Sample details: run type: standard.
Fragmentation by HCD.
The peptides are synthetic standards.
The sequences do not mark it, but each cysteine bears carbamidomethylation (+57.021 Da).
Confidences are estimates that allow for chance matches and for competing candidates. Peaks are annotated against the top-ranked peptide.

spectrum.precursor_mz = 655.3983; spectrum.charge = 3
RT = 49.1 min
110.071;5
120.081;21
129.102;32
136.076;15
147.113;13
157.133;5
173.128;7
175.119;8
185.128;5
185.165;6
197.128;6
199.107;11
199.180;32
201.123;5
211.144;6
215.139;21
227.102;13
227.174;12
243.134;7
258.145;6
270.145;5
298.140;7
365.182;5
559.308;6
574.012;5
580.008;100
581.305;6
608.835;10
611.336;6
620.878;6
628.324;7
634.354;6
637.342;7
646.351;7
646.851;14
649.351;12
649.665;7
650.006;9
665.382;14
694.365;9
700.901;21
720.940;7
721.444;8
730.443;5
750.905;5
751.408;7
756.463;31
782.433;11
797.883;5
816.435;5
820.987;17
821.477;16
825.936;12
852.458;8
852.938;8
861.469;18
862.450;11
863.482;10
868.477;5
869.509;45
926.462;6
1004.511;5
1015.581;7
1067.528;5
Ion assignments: y1 147.113, y11(2+) 620.878, y13(2+) 720.940, y14(2+) 756.463, y15(2+) 820.987, y16(2+) 869.509, y16(3+) 580.008, b2 227.174, b6 611.336, y1-18 129.102, y2-18 258.145, a2 199.180, int. PEA 298.140, y13(2+) 13C 721.444
Candidates, best first:
#1 LLPEASLLITTRPVALEK (90%)
Mods: none
Error: +0.7 ppm
Intensity explained: 42%
Observed mass: 1963.173 Da
Stretches of unproven order: L8-E17